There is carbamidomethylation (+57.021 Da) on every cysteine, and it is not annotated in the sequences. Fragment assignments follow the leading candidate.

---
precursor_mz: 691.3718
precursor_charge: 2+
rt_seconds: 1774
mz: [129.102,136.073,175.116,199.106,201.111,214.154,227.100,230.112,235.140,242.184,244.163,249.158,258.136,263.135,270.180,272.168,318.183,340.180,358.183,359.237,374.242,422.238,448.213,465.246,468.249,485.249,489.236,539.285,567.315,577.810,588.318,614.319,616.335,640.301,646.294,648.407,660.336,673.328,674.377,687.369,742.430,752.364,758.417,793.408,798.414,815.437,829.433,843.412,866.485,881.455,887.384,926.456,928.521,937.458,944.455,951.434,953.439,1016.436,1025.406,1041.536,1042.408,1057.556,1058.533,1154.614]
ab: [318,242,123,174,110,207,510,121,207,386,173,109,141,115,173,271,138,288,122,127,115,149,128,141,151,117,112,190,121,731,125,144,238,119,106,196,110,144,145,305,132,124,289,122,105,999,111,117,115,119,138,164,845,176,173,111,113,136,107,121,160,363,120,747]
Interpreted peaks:
175.116 y1
359.237 y3
567.315 b6
577.810 y11²⁺
616.335 y5
687.369 y6
758.417 y7
798.414 y8-NH3
815.437 y8
928.521 y9
1057.556 y10
1154.614 y11
Putative peptide: AGVPELGAAQELAR
Confidence in the match: almost certain, 99%
Chemical formula: C59H100N18O20; Error: -5.1 ppm; Cleavages seen: 9 of 13; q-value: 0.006; Measured neutral mass: 1380.729 Da; Order not fixed by the main ion series: A1-V3, Q10-E11, L12-A13

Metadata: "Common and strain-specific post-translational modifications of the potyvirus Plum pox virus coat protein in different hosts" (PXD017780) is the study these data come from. Recorded for this sample: material: purified virions; extract: phosphopeptide enrichment (IMAC). Protease for the digest: trypsin. Spectra from TripleTOF 5600.